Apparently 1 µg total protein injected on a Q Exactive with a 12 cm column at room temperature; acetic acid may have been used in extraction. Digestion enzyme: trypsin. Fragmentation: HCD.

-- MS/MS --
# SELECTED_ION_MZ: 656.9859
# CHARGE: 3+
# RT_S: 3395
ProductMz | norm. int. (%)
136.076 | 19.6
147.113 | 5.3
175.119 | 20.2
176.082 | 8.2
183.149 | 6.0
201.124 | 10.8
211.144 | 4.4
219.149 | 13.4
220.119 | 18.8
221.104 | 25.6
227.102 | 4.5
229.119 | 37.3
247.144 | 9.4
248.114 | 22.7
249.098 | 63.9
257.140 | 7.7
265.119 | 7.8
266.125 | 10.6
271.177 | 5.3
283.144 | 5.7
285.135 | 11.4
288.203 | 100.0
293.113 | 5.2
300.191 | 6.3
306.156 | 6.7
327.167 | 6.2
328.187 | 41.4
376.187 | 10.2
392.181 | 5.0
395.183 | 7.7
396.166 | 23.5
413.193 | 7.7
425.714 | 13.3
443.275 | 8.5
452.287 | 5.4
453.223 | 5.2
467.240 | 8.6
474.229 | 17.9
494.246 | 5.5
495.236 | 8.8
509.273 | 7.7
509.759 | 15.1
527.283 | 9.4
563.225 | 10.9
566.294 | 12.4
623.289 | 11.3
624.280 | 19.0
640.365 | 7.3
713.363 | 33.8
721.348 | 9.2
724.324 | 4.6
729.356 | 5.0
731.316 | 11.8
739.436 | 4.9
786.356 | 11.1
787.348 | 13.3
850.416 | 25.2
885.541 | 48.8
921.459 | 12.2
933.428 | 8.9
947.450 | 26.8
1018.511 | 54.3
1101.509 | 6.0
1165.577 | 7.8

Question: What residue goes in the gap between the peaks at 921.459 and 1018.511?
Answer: The observed gap, 97.052, agrees with the residue mass of proline (P), 97.053.

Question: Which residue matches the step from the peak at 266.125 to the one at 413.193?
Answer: Between the peaks lies a gap of 147.068, matching phenylalanine (F), for which the residue mass is 147.068.

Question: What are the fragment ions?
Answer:
* 175.12 = y1 +R
* 288.20 = y2 +L
* 566.29 = y4 +YD
* 713.36 = y5 +F
* 850.42 = y6 +H
* 425.71 = y6 2+
* 921.46 = y7 +A
* 1018.51 = y8 +P
* 509.76 = y8 2+
* 1165.58 = y9 +F
* 266.13 = b2 +QH
* 413.19 = b3 +F
* 271.18 = y2-NH3
* 248.11 = b2-H2O
* 249.10 = b2-NH3
* 395.18 = b3-H2O
* 396.17 = b3-NH3
* 494.25 = b4-H2O
* 495.24 = b4-NH3
* 623.29 = b5-H2O
* 624.28 = b5-NH3
* 786.36 = b6-H2O
* 787.35 = b6-NH3
* 933.43 = b7-H2O
* 1101.51 = b9-H2O
* 201.12 = int VE-CO
* 219.15 = int FV-CO
* 229.12 = int VE
* 247.14 = int FV
* 257.14 = int HF-CO
* 265.12 = int EY-CO
* 285.14 = int HF
* 293.11 = int EY
* 306.16 = int PAH
* 376.19 = int FVE
* 392.18 = int VEY
* 453.22 = int FPAH
* 563.23 = int HFYD
* 731.32 = int PAHFYD
* 136.08 = imm Y

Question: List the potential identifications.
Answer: QHFVEYFPAHFYDLR - 0.99